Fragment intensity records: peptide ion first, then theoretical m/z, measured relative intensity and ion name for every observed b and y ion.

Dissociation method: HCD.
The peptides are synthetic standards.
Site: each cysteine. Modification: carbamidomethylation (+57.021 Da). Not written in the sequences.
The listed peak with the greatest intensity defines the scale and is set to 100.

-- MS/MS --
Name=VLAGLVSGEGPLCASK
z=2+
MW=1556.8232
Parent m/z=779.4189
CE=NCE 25
peak_mz      int          Ion
======================================
147.113      3            y(1)
213.160      15           b(2)
234.145      7            y(2)
284.197      7            b(3)
305.182      8            y(3)
341.218      22           b(4)
454.302      32           b(5)
465.213      8            y(4)
552.771      3            y(11)^2
553.371      24           b(6)
637.824      3            y(13)^2
640.403      7            b(7)
673.343      17           y(14)^2
675.349      10           y(6)
697.424      2            b(8)
729.885      3            y(15)^2
732.371      26           y(7)
826.467      7            b(9)
861.413      9            y(8)
883.488      4            b(10)
918.435      39           y(9)
1005.467     100          y(10)
1093.625     3            b(12)
1104.535     56           y(11)
1217.620     6            y(12)
1253.656     3            b(13)
1274.641     13           y(13)
1324.693     2            b(14)
1345.678     13           y(14)

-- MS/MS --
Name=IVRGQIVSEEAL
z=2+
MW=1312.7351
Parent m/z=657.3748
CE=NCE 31
peak_mz      int          Ion
======================================
132.102      28           y(1)
203.139      39           y(2)
213.160      4            b(2)
332.182      6            y(3)
334.216      5            b(6)^2
369.261      7            b(3)
383.750      10           b(7)^2
427.266      11           b(8)^2
461.224      2            y(4)
491.788      19           b(9)^2
548.256      4            y(5)
554.341      14           b(5)
556.309      25           b(10)^2
591.828      4            b(11)^2
647.325      1            y(6)
667.425      38           b(6)
766.493      100          b(7)
853.525      31           b(8)
982.568      52           b(9)
1101.590     4            y(10)
1111.611     54           b(10)
1182.648     18           b(11)

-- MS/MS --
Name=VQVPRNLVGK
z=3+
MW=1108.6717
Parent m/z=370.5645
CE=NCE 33
peak_mz      int          Ion
======================================
147.113      42           y(1)
204.134      84           y(2)
228.134      46           b(2)
290.682      4            b(5)^2
303.203      13           y(3)
327.203      2            b(3)
392.245      51           y(7)^2
416.287      2            y(4)
441.780      24           y(8)^2
482.290      6            b(9)^2
505.809      6            y(9)^2
530.330      5            y(5)
580.357      51           b(5)
686.431      6            y(6)
694.399      2            b(6)
783.484      100          y(7)
807.484      12           b(7)

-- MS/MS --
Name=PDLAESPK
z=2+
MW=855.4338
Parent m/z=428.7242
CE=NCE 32
peak_mz      int          Ion
======================================
147.113      17           y(1)
213.087      75           b(2)
244.166      74           y(2)
326.171      17           b(3)
331.198      35           y(3)
397.208      6            b(4)
460.240      14           y(4)
526.251      4            b(5)
531.277      41           y(5)
613.283      6            b(6)
644.361      60           y(6)
759.388      100          y(7)

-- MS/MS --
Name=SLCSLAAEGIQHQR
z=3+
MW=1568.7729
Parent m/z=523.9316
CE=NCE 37
peak_mz      int          Ion
======================================
175.119      24           y(1)
201.123      67           b(2)
220.622      1            y(3)^2
284.651      3            y(4)^2
303.178      31           y(2)
361.154      52           b(3)
369.704      18           y(6)^2
434.225      13           y(7)^2
440.236      49           y(3)
469.744      28           y(8)^2
505.262      35           y(9)^2
561.804      10           y(10)^2
568.295      64           y(4)
605.320      8            y(11)^2
681.379      15           y(5)
685.336      5            y(12)^2
738.401      100          y(6)
867.443      67           y(7)
938.480      79           y(8)
1009.517     72           y(9)
1122.601     14           y(10)
1209.633     5            y(11)

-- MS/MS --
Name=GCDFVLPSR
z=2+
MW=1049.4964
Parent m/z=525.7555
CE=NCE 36
peak_mz      int          Ion
======================================
175.119      22           y(1)
218.059      33           b(2)
262.151      4            y(2)
333.086      44           b(3)
359.204      82           y(3)
472.288      88           y(4)
480.155      6            b(4)
571.356      79           y(5)
579.223      2            b(5)
718.425      69           y(6)
833.452      100          y(7)

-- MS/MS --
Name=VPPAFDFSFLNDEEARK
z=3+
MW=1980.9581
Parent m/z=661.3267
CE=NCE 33
peak_mz      int          Ion
======================================
147.113      4            y(1)
197.128      49           b(2)
294.181      2            b(3)
303.214      6            y(2)
316.672      4            y(5)^2
365.218      2            b(4)
374.185      6            y(6)^2
374.251      22           y(3)
487.749      11           y(8)^2
503.294      23           y(4)
561.283      5            y(9)^2
604.799      5            y(10)^2
627.314      2            b(6)
632.336      41           y(5)
678.333      11           y(11)^2
735.847      7            y(12)^2
747.363      42           y(6)
774.382      2            b(7)
809.381      22           y(13)^2
844.899      17           y(14)^2
861.406      100          y(7)
893.426      85           y(15)^2
941.952      15           y(16)^2
974.490      43           y(8)
1008.483     4            b(9)
1121.559     25           y(9)
1208.591     32           y(10)
1355.659     17           y(11)
1470.686     11           y(12)
1617.754     5            y(13)
1688.792     2            y(14)

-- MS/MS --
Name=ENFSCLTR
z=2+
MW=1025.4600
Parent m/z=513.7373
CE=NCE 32
peak_mz      int          Ion
======================================
175.119      17           y(1)
244.093      18           b(2)
275.144      2            y(4)^2
276.167      31           y(2)
318.660      1            y(5)^2
389.251      35           y(3)
391.161      2            b(3)
392.195      3            y(6)^2
549.281      68           y(4)
636.313      100          y(5)
783.382      59           y(6)
897.425      5            y(7)